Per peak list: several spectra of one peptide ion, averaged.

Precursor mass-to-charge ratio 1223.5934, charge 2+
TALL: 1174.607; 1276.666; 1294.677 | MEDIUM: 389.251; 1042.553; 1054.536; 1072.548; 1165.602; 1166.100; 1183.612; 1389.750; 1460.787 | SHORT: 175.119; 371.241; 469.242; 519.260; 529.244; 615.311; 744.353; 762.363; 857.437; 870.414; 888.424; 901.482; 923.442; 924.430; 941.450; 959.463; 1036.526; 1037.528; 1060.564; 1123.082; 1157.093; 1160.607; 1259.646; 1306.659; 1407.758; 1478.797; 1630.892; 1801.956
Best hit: MGSTGIGNGIAIPH(+79.97)GKLEEDTLR
Estimated confidence: very likely, 90%
Mods: phosphorylation on H14 | Elemental formula: C100H169N30O37PS | Theoretical neutral mass: 2445.1723 Da | Share of listed intensity explained: 41% | Stretches of unproven order: M1-I10, P13-H14, G15-L17, E18-D20, T21-L22
Peak annotations:
y1: 175.119
y3: 389.251
y6: 762.363
y9: 1060.564
b10: 888.424
b11: 959.463
b12: 1072.548
y3-H2O: 371.241
y5-H2O: 615.311
y7-H2O: 857.437
y9-H2O: 1042.553
b6-H2O: 529.244
b10-H2O: 870.414
b11-H2O: 941.450
b12-H2O: 1054.536
parent-H3PO4++: 1174.607

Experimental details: Derived from Escherichia coli. Precursors were fragmented using HCD.